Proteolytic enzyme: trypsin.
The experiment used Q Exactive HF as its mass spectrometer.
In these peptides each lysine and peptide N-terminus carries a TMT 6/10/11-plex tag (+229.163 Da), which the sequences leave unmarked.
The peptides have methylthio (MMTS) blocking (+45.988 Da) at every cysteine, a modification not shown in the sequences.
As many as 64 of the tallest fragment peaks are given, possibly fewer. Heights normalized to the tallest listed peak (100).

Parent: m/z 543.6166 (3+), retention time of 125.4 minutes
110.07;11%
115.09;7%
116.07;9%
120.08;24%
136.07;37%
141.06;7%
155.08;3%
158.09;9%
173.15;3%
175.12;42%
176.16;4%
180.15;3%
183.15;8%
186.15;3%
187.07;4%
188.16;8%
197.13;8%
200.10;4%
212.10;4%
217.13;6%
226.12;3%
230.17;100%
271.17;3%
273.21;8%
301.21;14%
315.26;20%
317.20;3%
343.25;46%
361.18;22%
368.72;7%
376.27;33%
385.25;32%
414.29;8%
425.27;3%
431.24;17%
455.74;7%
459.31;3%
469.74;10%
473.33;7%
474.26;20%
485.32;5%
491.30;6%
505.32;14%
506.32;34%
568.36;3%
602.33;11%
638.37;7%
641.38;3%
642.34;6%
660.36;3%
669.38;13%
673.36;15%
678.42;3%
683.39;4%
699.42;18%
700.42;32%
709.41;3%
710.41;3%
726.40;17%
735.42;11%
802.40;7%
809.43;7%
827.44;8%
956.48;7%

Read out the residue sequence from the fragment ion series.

The precursor ion (m/z 543.6166, charge 3+) has a neutral mass of 1627.828 Da.

Beginning at water plus a proton (19.018), read the y ions from the C-terminus:
y1 175.12: +156.10 = R
y? 361.18: +186.06 = a gap consistent with W, or A + D, or E + G
y? 474.26: +113.08 = L/I
y? 602.33: +128.07 = Q
y? 673.36: +71.03 = A
y? 802.40: +129.04 = E
Final y -> MH+: 826.44 = a gap, not read here

For the b series, read from the N-terminus and start from a proton (1.007):
b1 343.25: +342.24 = L/I with the terminal +229.16
b2 506.32: +163.07 = Y
b3 669.38: +163.06 = Y
b4 726.40: +57.02 = G
b5 827.44: +101.04 = T
b6 956.48: +129.04 = E

Putting the steps together: LYYGTEAQL<gap 186.06>R. This is not a full sequence. L = Leu or Ile.

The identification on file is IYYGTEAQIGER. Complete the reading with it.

GE weighs 186.064, for the gap of 186.06.
Peptide mass: 1627.841 Da (calculated).

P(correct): 0.99
Assignments:
m/z 136.07: imm(Y)
m/z 158.09: y1-NH3
m/z 175.12: y1
m/z 230.17: tag ion
m/z 315.26: a1
m/z 343.25: b1
m/z 361.18: y3
m/z 474.26: y4
m/z 506.32: b2
m/z 602.33: y5
m/z 641.38: a3
m/z 669.38: b3
m/z 673.36: y6
m/z 726.40: b4
m/z 802.40: y7
m/z 809.43: b5-H2O
m/z 827.44: b5
m/z 956.48: b6